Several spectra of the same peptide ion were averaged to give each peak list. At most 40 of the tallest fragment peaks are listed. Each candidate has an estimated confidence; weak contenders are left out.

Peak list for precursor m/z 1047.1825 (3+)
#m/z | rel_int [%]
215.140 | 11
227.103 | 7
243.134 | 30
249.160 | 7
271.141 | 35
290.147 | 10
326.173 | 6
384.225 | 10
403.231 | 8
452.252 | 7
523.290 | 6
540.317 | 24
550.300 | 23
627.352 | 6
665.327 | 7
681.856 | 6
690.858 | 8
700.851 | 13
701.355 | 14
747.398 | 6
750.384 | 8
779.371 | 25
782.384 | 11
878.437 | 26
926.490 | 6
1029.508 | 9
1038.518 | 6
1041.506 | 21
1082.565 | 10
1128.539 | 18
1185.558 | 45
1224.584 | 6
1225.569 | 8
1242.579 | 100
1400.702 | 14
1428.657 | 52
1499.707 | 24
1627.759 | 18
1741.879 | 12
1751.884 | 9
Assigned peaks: 290.147 y2; 403.231 y3; 550.300 y4; 665.327 y5; 779.371 y6; 878.437 y7; 1041.506 y8; 1128.539 y9; 1185.558 y10; 1242.579 y11; 1428.657 y12; 1499.707 y13; 1627.759 y15; 271.141 b3; 384.225 b4; 540.317 b6; 627.352 b7; 523.290 b6-NH3; 215.140 int. TL
Rank 1: AQALGVSINDIN(deam)TTLGAAWGGSYVNDFIDR
Confidence: 0.65
Other possibilities: AQALGVSIN(deam)DINTTLGAAWGGSYVNDFIDR 0.30

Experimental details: Biological source: Escherichia coli. The experiment used HCD for fragmentation.